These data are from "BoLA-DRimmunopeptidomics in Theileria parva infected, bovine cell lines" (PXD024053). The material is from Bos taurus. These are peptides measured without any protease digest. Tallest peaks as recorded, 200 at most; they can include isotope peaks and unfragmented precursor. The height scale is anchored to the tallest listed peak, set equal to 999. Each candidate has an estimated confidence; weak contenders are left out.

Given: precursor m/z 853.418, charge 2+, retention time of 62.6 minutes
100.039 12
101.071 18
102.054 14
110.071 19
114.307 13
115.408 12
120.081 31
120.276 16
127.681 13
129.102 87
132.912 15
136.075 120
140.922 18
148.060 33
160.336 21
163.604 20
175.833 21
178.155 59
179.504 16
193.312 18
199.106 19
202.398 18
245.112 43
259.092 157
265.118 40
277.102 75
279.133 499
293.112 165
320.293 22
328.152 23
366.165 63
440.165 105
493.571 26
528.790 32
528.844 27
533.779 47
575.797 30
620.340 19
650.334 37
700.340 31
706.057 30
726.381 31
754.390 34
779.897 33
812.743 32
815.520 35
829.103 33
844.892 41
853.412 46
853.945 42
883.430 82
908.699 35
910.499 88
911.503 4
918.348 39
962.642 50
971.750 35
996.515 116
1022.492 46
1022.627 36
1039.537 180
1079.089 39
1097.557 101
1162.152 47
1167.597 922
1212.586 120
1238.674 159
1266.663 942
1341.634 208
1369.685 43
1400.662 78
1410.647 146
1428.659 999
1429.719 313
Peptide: TPEELRAIEQVYEE [secure, 99%]
Modifications: none | Protein: Annexin A5 (ANXA5, P81287) | Protein's organism: Bos taurus | Neutral mass: 1704.821 Da | Order not fixed by the main ion series: T1-P2, E4-R6, A7-I8
Assignments: [(1266.663, "b11"), (1167.597, "b10"), (1429.719, "b12"), (1039.537, "b9"), (293.112, "YE internal"), (1238.674, "a11"), (259.092, "y2-18"), (136.075, "immonium Y"), (440.165, "y3"), (910.499, "b8"), (277.102, "y2"), (853.412, "parent^2"), (844.892, "parent-17^2"), (265.118, "YE-28 internal"), (779.897, "b13^2"), (148.060, "y1"), (726.381, "b6"), (575.797, "b10-17^2"), (328.152, "b3"), (199.106, "b2"), (101.071, "immonium Q"), (102.054, "immonium E"), (911.503, "b8 iso1")]
Looks chimeric with: SSIRYFEITDESPY, 2+, precursor 853.90. Ions: y2 279.133, y3 366.165, b6 754.390, b7 883.430, b8 996.515, b9 1097.557, b10 1212.586, b11 1341.634, b12 1428.659